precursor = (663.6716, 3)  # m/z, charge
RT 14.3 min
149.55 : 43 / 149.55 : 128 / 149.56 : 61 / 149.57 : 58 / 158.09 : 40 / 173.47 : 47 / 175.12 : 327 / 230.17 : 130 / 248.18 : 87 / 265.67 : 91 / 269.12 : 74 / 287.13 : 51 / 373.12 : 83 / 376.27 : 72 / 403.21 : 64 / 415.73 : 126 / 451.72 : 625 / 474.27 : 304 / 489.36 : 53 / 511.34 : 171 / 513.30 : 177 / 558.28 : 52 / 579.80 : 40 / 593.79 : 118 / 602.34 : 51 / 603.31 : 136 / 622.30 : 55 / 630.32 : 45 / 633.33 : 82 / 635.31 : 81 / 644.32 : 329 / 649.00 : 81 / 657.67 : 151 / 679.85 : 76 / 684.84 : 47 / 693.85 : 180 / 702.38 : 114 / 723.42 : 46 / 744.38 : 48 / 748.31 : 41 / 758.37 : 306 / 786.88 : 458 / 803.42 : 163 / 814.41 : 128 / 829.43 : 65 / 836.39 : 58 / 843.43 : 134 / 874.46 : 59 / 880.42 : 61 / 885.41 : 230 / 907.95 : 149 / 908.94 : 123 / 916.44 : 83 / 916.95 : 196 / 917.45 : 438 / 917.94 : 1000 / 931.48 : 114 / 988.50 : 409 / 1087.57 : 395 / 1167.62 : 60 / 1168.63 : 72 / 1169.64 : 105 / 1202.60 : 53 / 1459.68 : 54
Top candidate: (+229.16)-GSRPC(+57.02)DVGGATVEGLER (confidence 99%)
Monoisotopic mass: 1987.9948 Da; Error: -0.9 ppm; From protein: ADP-ribosylhydrolase ARH3 (CTHT_0064750, G0SG22); Location: 113-129; Species: Chaetomium thermophilum; Observed mass: 1987.993 Da
Peak labels:
| m/z | ion |
|---|---|
| 175.12 | y(1) |
| 474.27 | y(4) |
| 603.31 | y(5) |
| 702.38 | y(6) |
| 803.42 | y(7) |
| 874.46 | y(8) |
| 931.48 | y(9) |
| 988.50 | y(10) |
| 1087.57 | y(11) |
| 1202.60 | y(12) |
| 1459.68 | y(14) |
| 265.67 | b(3)++ |
| 451.72 | b(6)++ |
| 558.28 | b(9)++ |
| 593.79 | b(10)++ |
| 644.32 | b(11)++ |
| 693.85 | b(12)++ |
| 758.37 | b(13)++ |
| 786.88 | b(14)++ |
| 843.43 | b(15)++ |
| 907.95 | b(16)++ |
| 158.09 | y(1)-NH3 |
| 287.13 | y(2)-NH3 |
| 513.30 | b(3)-NH3 |
| 885.41 | b(6)-NH3 |
| 635.31 | b(11)-H2O++ |
| 684.84 | b(12)-H2O++ |
| 657.67 | precursor-H2O+++ |
| 373.12 | int. PC(+57.02)D |
| 230.17 | cleaved tag |

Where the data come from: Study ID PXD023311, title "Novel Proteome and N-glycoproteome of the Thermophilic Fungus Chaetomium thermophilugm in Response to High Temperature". Taxon: Thermochaetoides thermophila. The sample: strain: CGMCC 3.17990; material: mycelium; medium: CCM medium; time: 3 days growth; temperature: 30, 50 and 55 °C mixed in one TMT set; fraction: 8. The protease used was trypsin. Peptides were fragmented with HCD and the spectra were recorded on Q Exactive Plus.